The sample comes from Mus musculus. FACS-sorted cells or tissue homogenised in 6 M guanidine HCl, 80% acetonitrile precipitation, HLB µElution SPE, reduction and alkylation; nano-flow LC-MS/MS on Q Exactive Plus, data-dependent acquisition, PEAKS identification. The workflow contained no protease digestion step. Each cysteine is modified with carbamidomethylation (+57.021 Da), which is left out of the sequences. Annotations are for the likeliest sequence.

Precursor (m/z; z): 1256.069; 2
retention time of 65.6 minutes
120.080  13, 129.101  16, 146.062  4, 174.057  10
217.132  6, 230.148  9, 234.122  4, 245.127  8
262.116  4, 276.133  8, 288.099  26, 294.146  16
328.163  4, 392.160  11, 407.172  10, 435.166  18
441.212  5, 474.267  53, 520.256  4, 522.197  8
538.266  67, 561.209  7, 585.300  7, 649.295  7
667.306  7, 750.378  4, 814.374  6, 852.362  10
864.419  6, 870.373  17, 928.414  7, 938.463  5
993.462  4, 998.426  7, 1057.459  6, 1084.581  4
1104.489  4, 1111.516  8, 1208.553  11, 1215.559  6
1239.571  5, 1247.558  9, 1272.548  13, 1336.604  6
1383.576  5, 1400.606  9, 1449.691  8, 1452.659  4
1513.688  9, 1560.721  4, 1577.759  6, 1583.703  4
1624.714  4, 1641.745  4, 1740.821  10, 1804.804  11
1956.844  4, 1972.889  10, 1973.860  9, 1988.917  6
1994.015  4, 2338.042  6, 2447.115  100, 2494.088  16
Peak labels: y2 +M[Oxidation]K at 294.146; y3 +F at 441.212; y4 +P at 538.266; y5 +E at 667.306; y6 +F at 814.374; y7 +N at 928.414; y8 +E at 1057.459; y10 +SQ at 1272.548; y11 +Q at 1400.606; y12 +L at 1513.688; y13 +Q at 1641.745; y14 +Y at 1804.804; b1 +[Acetyl]-M at 174.057; b2 +N at 288.099; b3 +F at 435.166; b4 +S at 522.197; b7 +GKY at 870.373; b8 +Q at 998.426; b9 +L at 1111.516; b10 +Q at 1239.571; b13 +SQE at 1583.703; b16 +NFE at 1973.860; y1-H2O at 129.101; y2-CH4SO at 230.148; y2-H2O at 276.133; y4-CH4SO at 474.267; y4-H2O at 520.256; y5-H2O at 649.295; y6-CH4SO at 750.378; y7-CH4SO at 864.419; y8-CH4SO at 993.462; y10-CH4SO at 1208.553; y11-CH4SO at 1336.604; y11-NH3 at 1383.576; y12-CH4SO at 1449.691; y13-NH3 at 1624.714; y16-NH3 at 1972.889; b5-H2O at 561.209; b7-H2O at 852.362; b16-NH3 at 1956.844; a1 at 146.062; a3 at 407.172; PF-CO internal at 217.132; NF-CO internal at 234.122; PF internal at 245.127; NF internal at 262.116; PFM[Oxidation] internal at 392.160; imm(F) at 120.080
Proposed peptide: [Acetyl]-MNFSGKYQLQSQENFEPFM[Oxidation]K
Confidence: confident
PTMs: acetylation on the N-terminus and oxidation on M19
Explained intensity: 72%
Cleavages seen: 16 of 19
Source protein: Fatty acid-binding protein, liver (Fabp1, P12710)
Residues: 1-20
Species: Mus musculus
Neutral mass: 2510.123 Da
Residues the ladder does not order: G5-K6, S11-Q12, M19-K20